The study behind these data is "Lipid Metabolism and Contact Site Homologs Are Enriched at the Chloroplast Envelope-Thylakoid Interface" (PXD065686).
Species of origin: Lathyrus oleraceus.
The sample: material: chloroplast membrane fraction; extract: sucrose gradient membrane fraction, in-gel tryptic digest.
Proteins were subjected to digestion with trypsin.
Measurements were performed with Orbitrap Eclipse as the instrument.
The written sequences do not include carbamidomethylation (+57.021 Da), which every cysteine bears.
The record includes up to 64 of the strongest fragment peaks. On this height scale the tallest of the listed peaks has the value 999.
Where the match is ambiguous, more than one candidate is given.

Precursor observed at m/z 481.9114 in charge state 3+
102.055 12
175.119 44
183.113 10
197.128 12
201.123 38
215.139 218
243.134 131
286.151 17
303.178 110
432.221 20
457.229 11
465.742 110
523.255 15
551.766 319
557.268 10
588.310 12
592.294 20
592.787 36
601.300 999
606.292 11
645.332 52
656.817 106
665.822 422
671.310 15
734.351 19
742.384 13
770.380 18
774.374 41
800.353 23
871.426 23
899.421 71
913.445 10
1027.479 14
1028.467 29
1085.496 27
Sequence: LEVGDREGGVEQR
How sure: confident, 99%
Molecular formula: C58H98N20O23; Mass error: +0.7 ppm; Bond coverage: 12 of 12; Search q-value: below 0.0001
Matched peaks: {"175.119": "y1", "303.178": "y2", "432.221": "y3", "588.310": "y5", "645.332": "y6", "774.374": "y7", "465.742": "y8^2+", "523.255": "y9^2+", "551.766": "y10^2+", "601.300": "y11^2+", "665.822": "y12^2+", "243.134": "b2", "913.445": "b9", "286.151": "y2-NH3", "1028.467": "y9-NH3", "1085.496": "y10-NH3", "592.294": "y11-H2O^2+", "592.787": "y11-NH3^2+", "656.817": "y12-H2O^2+", "215.139": "a2", "102.055": "immonium E"}